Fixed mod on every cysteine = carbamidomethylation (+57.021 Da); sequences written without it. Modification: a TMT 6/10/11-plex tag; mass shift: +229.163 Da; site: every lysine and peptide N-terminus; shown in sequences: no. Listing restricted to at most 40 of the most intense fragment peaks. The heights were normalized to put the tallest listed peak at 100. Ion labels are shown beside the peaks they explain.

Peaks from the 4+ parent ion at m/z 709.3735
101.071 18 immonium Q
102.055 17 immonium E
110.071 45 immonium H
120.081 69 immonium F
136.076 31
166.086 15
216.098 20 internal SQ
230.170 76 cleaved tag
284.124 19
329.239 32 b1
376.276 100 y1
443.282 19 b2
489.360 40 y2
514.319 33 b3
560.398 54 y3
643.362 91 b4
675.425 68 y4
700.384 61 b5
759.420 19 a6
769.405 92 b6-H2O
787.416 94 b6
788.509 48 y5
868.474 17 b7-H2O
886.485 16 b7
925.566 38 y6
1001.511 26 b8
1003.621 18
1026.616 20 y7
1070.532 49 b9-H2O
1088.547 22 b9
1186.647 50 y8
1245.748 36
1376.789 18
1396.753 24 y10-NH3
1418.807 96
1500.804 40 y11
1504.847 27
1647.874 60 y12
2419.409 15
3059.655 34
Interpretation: VNAEGSVDSVFSQVCTHLDALK (prob. 0.99)
Modifications: only the fixed ones
Molecular formula: C117[13C]8H202N30[15N]2O40S
Calculated mass: 2833.4686 Da
Precursor error: -1.3 ppm
Bonds covered: 19 of 21
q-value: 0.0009
Taxon: Homo sapiens
Precursor neutral mass: 2833.465 Da

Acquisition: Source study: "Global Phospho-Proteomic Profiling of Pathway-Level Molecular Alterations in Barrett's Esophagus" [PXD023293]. The sample analysed here came from Homo sapiens. Recorded for this sample: material: esophageal biopsy; multiplexed: Barrett's esophagus, paired adjacent normal and non-Barrett's control biopsies. Proteins were cut into peptides with trypsin. These spectra were measured on Q Exactive HF-X. These are deconvoluted peaks, so an ion of higher charge, the precursor included, can appear at its 1+ m/z.